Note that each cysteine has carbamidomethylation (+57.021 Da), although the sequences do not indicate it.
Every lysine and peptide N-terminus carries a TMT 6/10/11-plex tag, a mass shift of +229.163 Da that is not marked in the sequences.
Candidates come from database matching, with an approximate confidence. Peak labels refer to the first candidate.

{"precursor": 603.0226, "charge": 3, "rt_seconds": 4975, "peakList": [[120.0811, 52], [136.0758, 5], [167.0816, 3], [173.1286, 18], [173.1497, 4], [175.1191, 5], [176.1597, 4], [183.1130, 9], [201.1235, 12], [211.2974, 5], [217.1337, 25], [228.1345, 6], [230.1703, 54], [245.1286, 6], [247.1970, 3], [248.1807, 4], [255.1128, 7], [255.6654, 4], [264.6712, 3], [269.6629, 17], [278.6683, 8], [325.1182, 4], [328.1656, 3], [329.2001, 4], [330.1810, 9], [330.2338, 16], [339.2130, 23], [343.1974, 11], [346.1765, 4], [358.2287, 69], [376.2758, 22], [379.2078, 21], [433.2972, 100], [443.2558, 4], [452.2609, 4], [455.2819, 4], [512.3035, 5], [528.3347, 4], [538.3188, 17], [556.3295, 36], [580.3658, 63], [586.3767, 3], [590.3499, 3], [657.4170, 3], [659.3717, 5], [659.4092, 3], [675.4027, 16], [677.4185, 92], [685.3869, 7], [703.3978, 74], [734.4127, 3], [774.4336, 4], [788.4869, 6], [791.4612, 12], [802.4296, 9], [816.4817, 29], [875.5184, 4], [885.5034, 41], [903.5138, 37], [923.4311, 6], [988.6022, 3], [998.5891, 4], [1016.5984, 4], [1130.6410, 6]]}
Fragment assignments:
376.2758  y1 +K
433.2972  y2 +G
580.3658  y3 +F
677.4185  y4 +P
339.2130  y4 2+
791.4612  y5 +N
358.2287  b1 +Q
455.2819  b2 +P
556.3295  b3 +T
703.3978  b4 +F
816.4817  b5 +L
903.5138  b6 +S
1016.5984  b7 +L
1130.6410  b8 +N
659.4092  y4-H2O
774.4336  y5-NH3
538.3188  b3-H2O
685.3869  b4-H2O
885.5034  b6-H2O
998.5891  b7-H2O
330.2338  a1
528.3347  a3
675.4027  a4
788.4869  a5
875.5184  a6
988.6022  a7
173.1286  internal LS-CO
183.1130  internal LS-H2O
201.1235  internal LS
217.1337  internal PF-CO
228.1345  internal LN
245.1286  internal PF
328.1656  internal PTF-H2O
346.1765  internal PTF
659.3717  internal PTFLSL
120.0811  immonium F
230.1703  tag ion
Peptide call: QPTFLSLNPFGK
ID confidence: near certain, 99%
PTMs: only the fixed ones | Error: +0.8 ppm | Matched intensity: 85% | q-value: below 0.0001 | Species: Synechococcus elongatus | Order not shown by the fragments: none

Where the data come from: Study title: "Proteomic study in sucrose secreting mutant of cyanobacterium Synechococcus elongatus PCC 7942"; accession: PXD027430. The sample was prepared from Synechococcus elongatus PCC 7942 = FACHB-805. The sample: strain: PCC 7942. The proteins underwent trypsin digestion. Analysis was carried out on Q Exactive HF.